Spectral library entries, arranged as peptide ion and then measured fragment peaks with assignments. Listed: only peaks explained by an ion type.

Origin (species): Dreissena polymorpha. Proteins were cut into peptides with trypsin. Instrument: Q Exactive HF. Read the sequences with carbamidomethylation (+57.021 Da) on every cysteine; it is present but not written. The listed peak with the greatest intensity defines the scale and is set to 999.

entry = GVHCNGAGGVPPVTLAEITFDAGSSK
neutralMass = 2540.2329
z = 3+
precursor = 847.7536
|m/z|intensidade|atribuição|
|:-:|:-:|:-:|
|234.14|99|y2|
|294.18|261|VPP internal|
|321.18|81|y3|
|378.20|124|y4|
|395.23|225|PPVT internal|
|449.24|286|y5|
|564.26|159|y6|
|579.35|73|PPVTLA internal|
|711.33|248|y7|
|753.31|102|b8|
|759.40|76|y15-H2O^2|
|810.33|332|b9|
|812.38|416|y8|
|816.93|309|y16^2|
|881.40|253|a10|
|892.37|89|b10-NH3|
|909.40|999|b10|
|925.46|232|y9|
|1054.50|241|y10|
|1125.54|313|y11|
|1238.62|77|y12|
|1339.66|118|y13|
|1535.80|99|y15|
Posterior probability: 0.99

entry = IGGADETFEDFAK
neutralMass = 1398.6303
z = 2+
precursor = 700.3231
|m/z|intensidade|atribuição|
|:-:|:-:|:-:|
|101.07|128|GA-CO internal|
|102.06|105|imm(E)|
|115.05|66|GG internal|
|120.08|511|imm(F)|
|129.07|182|GA internal|
|129.10|497|y1-H2O|
|130.09|222|y1-NH3|
|143.12|192|a2|
|147.11|354|y1|
|171.11|762|b2|
|186.09|262|GGA internal|
|187.07|155|AD internal|
|200.14|59|a3|
|217.08|122|DE-CO internal|
|218.15|370|y2|
|228.13|999|b3|
|231.11|50|TF-H2O internal|
|244.09|242|GAD internal|
|245.08|295|DE internal|
|249.12|109|TF internal|
|271.18|329|a4|
|277.12|98|FE internal|
|299.17|53|b4|
|301.11|374|GGAD internal|
|328.11|134|DET-H2O internal|
|346.12|149|DET internal|
|365.22|516|y3|
|378.16|61|ETF internal|
|392.14|273|FED internal|
|414.20|112|b5|
|480.24|537|y4|
|493.19|175|DETF internal|
|609.29|439|y5|
|756.35|557|y6|
|839.40|53|y7-H2O|
|857.40|825|y7|
|968.44|206|y8-H2O|
|986.44|423|y8|
|1101.47|568|y9|
|1172.51|116|y10|
|1229.54|257|y11|
|1268.54|105|y12-H2O|
|1286.55|911|y12|
Posterior probability: 0.99